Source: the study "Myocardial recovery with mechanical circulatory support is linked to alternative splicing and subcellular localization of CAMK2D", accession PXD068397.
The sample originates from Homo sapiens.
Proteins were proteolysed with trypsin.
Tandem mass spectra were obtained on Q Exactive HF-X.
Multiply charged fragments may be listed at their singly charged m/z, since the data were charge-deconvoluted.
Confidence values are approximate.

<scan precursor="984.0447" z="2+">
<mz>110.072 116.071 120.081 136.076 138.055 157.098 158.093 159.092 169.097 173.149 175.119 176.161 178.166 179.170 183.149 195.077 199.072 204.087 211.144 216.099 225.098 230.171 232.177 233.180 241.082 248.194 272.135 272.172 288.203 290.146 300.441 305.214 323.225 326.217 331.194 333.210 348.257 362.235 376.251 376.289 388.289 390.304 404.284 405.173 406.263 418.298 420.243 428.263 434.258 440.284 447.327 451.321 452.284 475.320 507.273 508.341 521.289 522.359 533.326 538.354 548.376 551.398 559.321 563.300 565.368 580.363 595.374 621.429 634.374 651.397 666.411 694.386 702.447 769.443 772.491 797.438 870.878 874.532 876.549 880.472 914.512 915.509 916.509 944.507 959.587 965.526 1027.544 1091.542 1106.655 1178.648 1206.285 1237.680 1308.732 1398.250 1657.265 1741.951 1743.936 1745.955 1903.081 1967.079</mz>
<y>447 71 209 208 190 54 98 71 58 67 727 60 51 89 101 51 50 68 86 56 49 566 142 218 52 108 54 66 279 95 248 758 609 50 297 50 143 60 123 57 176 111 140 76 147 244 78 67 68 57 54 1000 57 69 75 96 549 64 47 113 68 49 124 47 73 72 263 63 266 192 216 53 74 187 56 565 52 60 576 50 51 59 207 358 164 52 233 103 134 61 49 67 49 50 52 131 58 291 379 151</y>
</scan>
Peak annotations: y1 at 451.321 | y2 at 538.354 | y3 at 595.374 | y4 at 666.411 | y6 at 876.549 | b1 at 406.263 | b2 at 521.289 | b3 at 634.374 | b4 at 797.438 | b5 at 944.507 | b6 at 1091.542 | y7-CH4SO at 959.587 | y8-CH4SO at 1106.655 | b6-CH4SO at 1027.544 | b8-CH4SO at 1237.680 | a4 at 769.443 | a5 at 916.509 | prec at 1967.079 | AGS internal at 216.099 | Imm-F at 120.081 | Imm-Y at 136.076 | cleaved tag at 305.214
Shortlist:
#1 [TMTpro]-TDLYFM[Oxidation]PLAGSK[TMTpro] (confidence 0.99)
PTMs: a TMTpro tag on the N-terminus, oxidation on M6 and a TMTpro tag on K12
Chemical formula: C78[13C]14H145N15[15N]4O25S
Calculated mass: 1966.0731 Da
Precursor mass error: +0.9 ppm
Matched intensity: 41%
Precursor neutral mass: 1966.075 Da
Order taken from the database: P7-L8